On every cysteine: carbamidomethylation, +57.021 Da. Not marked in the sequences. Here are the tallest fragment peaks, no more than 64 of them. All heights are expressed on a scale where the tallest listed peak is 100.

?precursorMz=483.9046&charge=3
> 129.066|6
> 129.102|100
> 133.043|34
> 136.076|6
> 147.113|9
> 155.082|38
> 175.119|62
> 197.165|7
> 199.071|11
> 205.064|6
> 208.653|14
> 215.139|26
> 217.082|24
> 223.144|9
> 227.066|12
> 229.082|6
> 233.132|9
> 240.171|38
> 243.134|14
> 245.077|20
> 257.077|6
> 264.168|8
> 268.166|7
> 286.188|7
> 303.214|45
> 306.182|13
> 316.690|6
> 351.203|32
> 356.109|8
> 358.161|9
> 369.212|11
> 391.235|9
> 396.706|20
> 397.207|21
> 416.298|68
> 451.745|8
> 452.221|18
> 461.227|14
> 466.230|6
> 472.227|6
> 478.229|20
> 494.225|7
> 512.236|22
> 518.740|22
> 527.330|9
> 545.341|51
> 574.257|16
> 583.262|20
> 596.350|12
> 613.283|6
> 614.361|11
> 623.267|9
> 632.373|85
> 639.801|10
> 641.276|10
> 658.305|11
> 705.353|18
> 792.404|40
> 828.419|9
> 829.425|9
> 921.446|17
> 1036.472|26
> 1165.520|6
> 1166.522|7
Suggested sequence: (+43.01)-KLEDECSELKR [99%]
Calculated mass: 1448.6929 Da | Error: -0.7 ppm | Backbone bonds with an ion: 10 of 10 | From protein: Myosin-7 (MYH7, P12883) | Position in protein: 942-952 | Taxon: Homo sapiens | Observed mass: 1448.692 Da | Residues whose order the peaks leave open: none
Fragment annotation: 133.043 [imm. C(cam)]; 175.119 [y1]; 199.071 [int. SE-H2O]; 208.653 [y3^2]; 215.139 [int. LE-CO]; 217.082 [int. SE]; 227.066 [int. ED-H2O]; 243.134 [int. LE]; 245.077 [int. ED]; 264.168 [y4-H2O^2]; 268.166 [b2-NH3]; 286.188 [y2-NH3]; 303.214 [y2]; 316.690 [y5^2]; 358.161 [int. LED]; 396.706 [y6^2]; 397.207 [b3-NH3]; 416.298 [y3]; 452.221 [y7-H2O^2]; 461.227 [y7^2]; 478.229 [precursor-NH3^3]; 512.236 [b4-NH3]; 518.740 [y8^2]; 527.330 [y4-H2O]; 545.341 [y4]; 574.257 [b9^2]; 583.262 [y9^2]; 614.361 [y5-H2O]; 632.373 [y5]; 639.801 [y10^2]; 641.276 [b5-NH3]; 658.305 [b5]; 792.404 [y6]; 921.446 [y7]; 1036.472 [y8]; 1165.520 [y9]; 1166.522 [y9 13C]

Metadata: Source species: Homo sapiens. Recorded for this sample: clinical group: histologically normal; time: fetal; material: heart; extract: basic reversed-phase peptide fractionation; method: basic reversed-phase fractionation, LTQ Orbitrap Elite; fraction: 15. The protein sample was treated with trypsin for digestion. Precursor fragmentation: HCD.